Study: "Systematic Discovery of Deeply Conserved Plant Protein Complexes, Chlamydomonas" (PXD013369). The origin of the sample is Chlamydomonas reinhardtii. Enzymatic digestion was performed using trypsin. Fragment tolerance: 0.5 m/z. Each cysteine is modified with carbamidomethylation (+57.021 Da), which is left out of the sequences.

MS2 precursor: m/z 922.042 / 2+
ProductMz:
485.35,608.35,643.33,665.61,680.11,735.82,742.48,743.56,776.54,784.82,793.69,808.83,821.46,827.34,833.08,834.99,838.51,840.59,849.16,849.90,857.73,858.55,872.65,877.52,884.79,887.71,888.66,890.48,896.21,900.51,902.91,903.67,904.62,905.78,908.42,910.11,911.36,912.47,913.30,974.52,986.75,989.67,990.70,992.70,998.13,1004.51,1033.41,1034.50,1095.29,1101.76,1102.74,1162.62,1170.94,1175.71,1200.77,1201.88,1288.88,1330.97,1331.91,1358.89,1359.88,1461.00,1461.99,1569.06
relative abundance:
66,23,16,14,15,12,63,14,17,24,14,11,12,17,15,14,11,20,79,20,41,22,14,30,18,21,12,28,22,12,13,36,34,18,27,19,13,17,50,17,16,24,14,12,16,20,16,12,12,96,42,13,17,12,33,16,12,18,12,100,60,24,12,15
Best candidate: LIRPGKHIADVSAPLQK (0.99)
Modifications: none | Elemental formula: C83H143N25O22 | Calculated mass: 1842.0840 Da | Backbone bonds with an ion: 8 of 16 | Protein's organism: Chlamydomonas reinhardtii | Observed mass: 1842.069 Da
Explained peaks: 485.35 y4, 643.33 y6, 665.61 b6, 680.11 b13(2+), 742.48 y7, 743.56 y7 isotope, 849.16 b16(2+), 857.73 y8, 858.55 y8 isotope, 887.71 a8, 913.30 precursor-18(2+), 986.75 b9, 1101.76 b10, 1102.74 b10 isotope, 1200.77 b11, 1201.88 b11 isotope, 1358.89 b13, 1359.88 b13 isotope, 1461.00 y14, 1461.99 y14 isotope, 1569.06 b15